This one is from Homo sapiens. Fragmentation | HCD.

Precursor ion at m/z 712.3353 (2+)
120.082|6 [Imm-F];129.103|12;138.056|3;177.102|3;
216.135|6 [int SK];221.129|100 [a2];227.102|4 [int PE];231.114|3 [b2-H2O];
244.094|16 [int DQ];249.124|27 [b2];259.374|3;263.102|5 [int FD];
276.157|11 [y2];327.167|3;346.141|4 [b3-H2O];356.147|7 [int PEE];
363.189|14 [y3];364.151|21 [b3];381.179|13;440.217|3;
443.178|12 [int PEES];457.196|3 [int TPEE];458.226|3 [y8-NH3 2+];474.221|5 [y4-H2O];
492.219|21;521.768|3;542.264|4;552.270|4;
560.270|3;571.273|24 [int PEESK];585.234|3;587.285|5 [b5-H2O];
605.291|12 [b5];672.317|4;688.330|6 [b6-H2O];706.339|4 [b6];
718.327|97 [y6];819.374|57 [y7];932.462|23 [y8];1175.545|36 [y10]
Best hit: TFDQLTPEESKE
Conf.: 0.99
PTMs: none; Theoretical neutral mass: 1422.6515 Da; Share of listed intensity explained: 86%; From protein: Calumenin (CALU, O43852); Species: Homo sapiens; Precursor neutral mass: 1422.656 Da; Residues the ladder does not order: T1-F2, P7-E9, K11-E12